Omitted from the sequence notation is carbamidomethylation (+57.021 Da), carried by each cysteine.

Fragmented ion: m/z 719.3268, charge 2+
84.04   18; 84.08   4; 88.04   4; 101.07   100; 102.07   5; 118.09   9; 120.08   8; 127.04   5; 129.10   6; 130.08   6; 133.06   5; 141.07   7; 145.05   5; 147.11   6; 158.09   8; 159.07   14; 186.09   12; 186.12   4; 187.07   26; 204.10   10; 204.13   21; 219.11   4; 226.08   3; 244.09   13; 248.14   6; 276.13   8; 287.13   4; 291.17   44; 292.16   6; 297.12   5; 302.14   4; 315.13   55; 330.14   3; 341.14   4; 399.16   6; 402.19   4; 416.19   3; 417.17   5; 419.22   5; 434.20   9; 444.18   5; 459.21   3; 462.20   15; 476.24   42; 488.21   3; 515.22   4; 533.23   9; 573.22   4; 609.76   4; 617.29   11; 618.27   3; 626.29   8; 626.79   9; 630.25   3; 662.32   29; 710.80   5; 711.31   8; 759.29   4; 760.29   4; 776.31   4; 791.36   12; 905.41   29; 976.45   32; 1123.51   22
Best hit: ADQFANEWGQSGK (0.99)
Molecular formula: C62H88N18O22
Error: +4.9 ppm
Backbone bonds with an ion: 11 of 12
Precursor neutral mass: 1436.639 Da
Residues the ladder does not order: A1-D2
Assignments: {"imm. E-H2O": 84.04, "imm. K-NH3": 84.08, "imm. D": 88.04, "imm. Q": 101.07, "imm. Q 13C": 102.07, "imm. F": 120.08, "y1-H2O": 129.10, "y1-NH3": 130.08, "y1": 147.11, "internal-AN-CO": 158.09, "a2": 159.07, "internal-AN": 186.09, "b2": 187.07, "y2": 204.13, "internal-FA": 219.11, "internal-DQ": 244.09, "internal-QF-CO": 248.14, "internal-QF": 276.13, "a3": 287.13, "y3": 291.17, "b3-H2O": 297.12, "b3": 315.13, "internal-GQSG": 330.14, "y4-NH3": 402.19, "y4": 419.22, "a4": 434.20, "b4-H2O": 444.18, "b4": 462.20, "y5": 476.24, "b5-H2O": 515.22, "b5": 533.23, "y11-H2O²⁺": 617.29, "y11²⁺": 626.29, "y11²⁺ 13C": 626.79, "b6-NH3": 630.25, "y6": 662.32, "precursor-NH3²⁺": 710.80, "precursor-NH3²⁺ 13C": 711.31, "b7-NH3": 759.29, "b7": 776.31, "y7": 791.36, "y8": 905.41, "y9": 976.45, "y10": 1123.51}

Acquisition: Sample from Capra hircus. Recorded for this sample: strain: Murciano-Granadina; material: mature milk whey; time: full lactation; method: reversed-phase LC-MS/MS, positive mode, Q-TOF. The digest was prepared with trypsin.